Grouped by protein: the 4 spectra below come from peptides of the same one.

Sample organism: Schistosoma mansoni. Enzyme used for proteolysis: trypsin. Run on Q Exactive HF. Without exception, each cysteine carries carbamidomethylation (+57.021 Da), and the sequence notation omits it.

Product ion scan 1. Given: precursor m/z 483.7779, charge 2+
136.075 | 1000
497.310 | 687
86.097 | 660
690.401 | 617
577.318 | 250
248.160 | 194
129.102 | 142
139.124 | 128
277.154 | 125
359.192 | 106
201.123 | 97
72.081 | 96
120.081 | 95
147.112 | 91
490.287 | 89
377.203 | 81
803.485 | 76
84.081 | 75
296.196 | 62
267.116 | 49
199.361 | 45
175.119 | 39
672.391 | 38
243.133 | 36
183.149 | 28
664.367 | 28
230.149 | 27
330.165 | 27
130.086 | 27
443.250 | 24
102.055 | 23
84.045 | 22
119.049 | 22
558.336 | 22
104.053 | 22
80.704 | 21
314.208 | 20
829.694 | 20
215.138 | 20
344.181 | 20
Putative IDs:
#1 YLLSLETK [99%]
Ion assignments:
84.045,imm. E-H2O
84.081,imm. K-NH3
86.097,imm. L/I
102.055,imm. E
129.102,y1-H2O
130.086,y1-NH3
136.075,imm. Y
147.112,y1
201.123,internal LS
215.138,internal LE-CO
230.149,y2-H2O
243.133,internal LE
248.160,y2
277.154,b2
296.196,internal LLS-H2O
314.208,internal LLS
330.165,internal SLE
344.181,internal LET
359.192,y3-H2O
377.203,y3
443.250,internal LSLE
490.287,y4
577.318,y5
672.391,y6-H2O
690.401,y6
803.485,y7

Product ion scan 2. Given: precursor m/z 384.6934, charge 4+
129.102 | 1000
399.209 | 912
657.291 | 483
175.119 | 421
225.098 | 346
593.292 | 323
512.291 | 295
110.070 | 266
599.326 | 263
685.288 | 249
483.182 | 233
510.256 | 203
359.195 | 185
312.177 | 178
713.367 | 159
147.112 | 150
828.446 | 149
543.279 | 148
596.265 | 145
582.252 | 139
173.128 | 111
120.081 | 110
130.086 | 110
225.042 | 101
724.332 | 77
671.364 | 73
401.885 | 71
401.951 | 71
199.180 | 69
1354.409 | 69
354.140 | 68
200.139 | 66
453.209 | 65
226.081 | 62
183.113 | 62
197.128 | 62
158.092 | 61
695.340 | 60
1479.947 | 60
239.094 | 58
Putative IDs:
#1 VSHEELQNSLSHR [99%]
Ion assignments:
110.070,imm. H
158.092,y1-NH3
175.119,y1
312.177,y2
354.140,internal SHE
399.209,y3
453.209,b4
483.182,internal SHEE
512.291,y4
582.252,b5
599.326,y5
695.340,b6
713.367,y6

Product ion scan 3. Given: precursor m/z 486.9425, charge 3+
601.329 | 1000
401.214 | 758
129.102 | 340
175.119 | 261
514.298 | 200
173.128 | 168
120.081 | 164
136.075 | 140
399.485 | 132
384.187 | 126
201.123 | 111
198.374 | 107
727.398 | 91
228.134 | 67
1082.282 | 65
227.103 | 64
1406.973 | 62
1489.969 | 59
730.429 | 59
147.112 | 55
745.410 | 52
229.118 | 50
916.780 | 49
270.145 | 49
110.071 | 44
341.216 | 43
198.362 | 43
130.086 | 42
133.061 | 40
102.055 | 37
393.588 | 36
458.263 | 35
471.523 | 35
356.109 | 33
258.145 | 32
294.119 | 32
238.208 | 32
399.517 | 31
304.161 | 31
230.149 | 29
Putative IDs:
#1 TKIDLSSLSLPER [99%]
Ion assignments:
102.055,imm. E
173.128,internal LS-CO
175.119,y1
201.123,internal LS
227.103,internal PE
229.118,internal ID
230.149,b2
304.161,y2
384.187,y3-NH3
401.214,y3
458.263,b4
514.298,y4
601.329,y5
727.398,b7-H2O
745.410,b7

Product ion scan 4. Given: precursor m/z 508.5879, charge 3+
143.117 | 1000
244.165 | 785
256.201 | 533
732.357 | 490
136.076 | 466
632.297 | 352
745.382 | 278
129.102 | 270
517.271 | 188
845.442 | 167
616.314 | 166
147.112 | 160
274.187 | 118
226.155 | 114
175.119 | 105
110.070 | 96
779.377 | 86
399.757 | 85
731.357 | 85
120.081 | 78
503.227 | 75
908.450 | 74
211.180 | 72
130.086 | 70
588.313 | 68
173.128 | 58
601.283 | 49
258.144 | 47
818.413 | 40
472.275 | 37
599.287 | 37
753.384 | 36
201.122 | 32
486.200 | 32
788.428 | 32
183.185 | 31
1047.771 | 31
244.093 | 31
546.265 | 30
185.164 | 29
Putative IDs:
#1 KMDQIYIDNEVR [99%]
Ion assignments:
136.076,imm. Y
175.119,y1
274.187,y2
486.200,b4-NH3
503.227,b4
517.271,y4
588.313,a5
599.287,b5-NH3
616.314,b5
632.297,y5
745.382,y6
779.377,b6
908.450,y7

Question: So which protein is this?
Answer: Large ribosomal subunit protein eL6 (A0A5K4FBP0).

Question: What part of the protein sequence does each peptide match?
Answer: YLLSLETK (301-308), VSHEELQNSLSHR (1135-1147), TKIDLSSLSLPER (1328-1340), KMDQIYIDNEVR (1387-1398).

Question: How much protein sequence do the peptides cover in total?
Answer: Sequence coverage is 3% (46 of 1431 residues).